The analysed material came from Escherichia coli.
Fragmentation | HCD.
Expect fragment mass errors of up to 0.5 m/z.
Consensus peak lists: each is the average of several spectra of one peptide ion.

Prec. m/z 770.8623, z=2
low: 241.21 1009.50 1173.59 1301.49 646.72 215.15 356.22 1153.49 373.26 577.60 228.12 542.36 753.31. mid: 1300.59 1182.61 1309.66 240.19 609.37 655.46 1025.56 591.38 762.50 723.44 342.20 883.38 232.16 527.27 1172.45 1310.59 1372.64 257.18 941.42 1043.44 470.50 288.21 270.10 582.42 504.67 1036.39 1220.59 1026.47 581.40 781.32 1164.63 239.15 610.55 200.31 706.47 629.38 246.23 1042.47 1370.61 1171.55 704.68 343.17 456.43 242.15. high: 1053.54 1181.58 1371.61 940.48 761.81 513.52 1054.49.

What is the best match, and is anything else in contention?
{"ATDIAHNC[Carbamidomethyl]GLQQVN": 0.99}

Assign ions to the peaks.
1053.54 b10 | 1181.58 b11 | 940.48 b9 | 761.81 p-H2O++ | 1054.49 b10 isotope | 1182.61 b11 isotope | 1309.66 b12 | 609.37 b6 | 655.46 b12++ | 1025.56 a10 | 591.38 b6-H2O | 723.44 b7 | 342.20 y3-H2O | 883.38 b8 | 232.16 y2 | 1310.59 b12 isotope | 941.42 b9 isotope | 288.21 b3 | 270.10 b3-H2O | 581.40 a6 | 1164.63 b11-NH3 | 610.55 b6 isotope | 706.47 b7-NH3 | 215.15 y2-NH3 | 373.26 a4

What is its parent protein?
Phosphoribosylformylglycinamidine synthase (purL, P15254), residues 91 to 104.